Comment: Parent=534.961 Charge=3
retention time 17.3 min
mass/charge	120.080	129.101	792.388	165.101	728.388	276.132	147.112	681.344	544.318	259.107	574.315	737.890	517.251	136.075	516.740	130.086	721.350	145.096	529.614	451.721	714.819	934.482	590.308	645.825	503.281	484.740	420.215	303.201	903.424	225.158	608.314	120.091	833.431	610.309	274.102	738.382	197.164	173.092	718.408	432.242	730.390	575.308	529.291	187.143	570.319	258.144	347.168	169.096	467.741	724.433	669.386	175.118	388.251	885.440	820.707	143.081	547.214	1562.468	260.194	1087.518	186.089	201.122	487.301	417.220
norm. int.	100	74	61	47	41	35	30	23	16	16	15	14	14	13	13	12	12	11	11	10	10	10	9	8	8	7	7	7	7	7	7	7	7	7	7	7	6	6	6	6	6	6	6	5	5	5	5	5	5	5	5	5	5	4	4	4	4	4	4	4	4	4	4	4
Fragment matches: y1 (147.112); y3 (388.251); y4 (503.281); y5 (590.308); y6 (718.408); y7 (833.431); y7^2 (417.220); y8 (934.482); y8^2 (467.741); y11^2 (610.309); y12^2 (645.825); y13^2 (681.344); y14^2 (737.890); b6 (570.319); b7 (669.386); b12^2 (608.314); y1-H2O (129.101); y1-NH3 (130.086); y2-NH3 (258.144); b2-NH3 (225.158); precursor-NH3^3 (529.291)
Hits:
* KLAAADVTDKSDIQK (99%)
Modifications: none | Elemental formula: C68H119N19O25 | Theoretical neutral mass: 1601.8625 Da | Explained intensity: 31% | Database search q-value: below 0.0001 | Order not fixed by the main ion series: A5-D6, I13-Q14

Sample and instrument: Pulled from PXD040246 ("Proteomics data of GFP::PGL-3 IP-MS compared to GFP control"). The specimen is from Caenorhabditis elegans. Sample conditions: material: embryos; treatment: heat stress (26 °C); extract: GFP-Trap immunoprecipitation. Proteolysis: trypsin. Fragment spectra were generated by HCD and measured on Orbitrap Exploris 480.